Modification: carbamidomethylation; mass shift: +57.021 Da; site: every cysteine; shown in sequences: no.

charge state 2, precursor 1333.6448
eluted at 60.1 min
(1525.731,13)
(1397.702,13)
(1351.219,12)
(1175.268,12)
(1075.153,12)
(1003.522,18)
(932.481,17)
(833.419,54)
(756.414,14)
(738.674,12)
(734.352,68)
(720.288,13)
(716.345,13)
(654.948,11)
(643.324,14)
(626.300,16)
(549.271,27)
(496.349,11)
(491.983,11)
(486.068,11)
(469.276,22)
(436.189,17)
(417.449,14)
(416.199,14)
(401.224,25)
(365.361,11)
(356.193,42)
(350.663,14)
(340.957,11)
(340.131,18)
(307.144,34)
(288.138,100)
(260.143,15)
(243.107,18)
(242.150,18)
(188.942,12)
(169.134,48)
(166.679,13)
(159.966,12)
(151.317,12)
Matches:
  (+43.01)-LMLQNISPSDAGEYTAVVGQLECK	0.90
Elemental formula: C113H184N30O40S2
Matched intensity: 63%
Protein match: Titin (TTN, Q8WZ42)
Protein positions: 2851-2874
Order taken from the database: L1-M2, Q4-N5, S7-T15, G19-Q20, C23-K24
Fragment matches: 242.150 [internal-LQ]; 243.107 [internal-QN]; 260.143 [a2]; 288.138 [b2]; 307.144 [y2]; 356.193 [internal-LQN]; 401.224 [b3]; 436.189 [y3]; 469.276 [internal-LQNI]; 549.271 [y4]; 626.300 [b5-NH3]; 643.324 [b5]; 716.345 [y6-H2O]; 734.352 [y6]; 756.414 [b6]; 833.419 [y7]; 932.481 [y8]; 1003.522 [y9]

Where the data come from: The sample was obtained from Homo sapiens. The sample: clinical group: histologically normal; time: adult; material: heart; extract: SDS-PAGE gel protein fractionation; method: gel fractionation, LTQ Orbitrap Velos; fraction: 02. Digested with trypsin. Which fragmentation method? HCD.